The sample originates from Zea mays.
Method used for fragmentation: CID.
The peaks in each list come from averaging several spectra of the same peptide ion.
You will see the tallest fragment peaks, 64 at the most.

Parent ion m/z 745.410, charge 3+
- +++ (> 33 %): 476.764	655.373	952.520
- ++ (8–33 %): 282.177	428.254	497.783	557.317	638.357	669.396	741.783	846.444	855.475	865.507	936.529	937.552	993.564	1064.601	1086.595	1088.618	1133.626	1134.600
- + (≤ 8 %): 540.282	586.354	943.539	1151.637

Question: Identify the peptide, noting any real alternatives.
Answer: FPPVTLPLAGASMPWLQGPVR [near certain, 98%]

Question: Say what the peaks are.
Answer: 428.254 y4; 669.396 y6; 855.475 y7; 952.520 y8; 476.764 y8^2; 655.373 b6; 865.507 b8; 936.529 b9; 993.564 b10; 1064.601 b11; 1151.637 b12; 1133.626 b12-H2O; 282.177 int PLA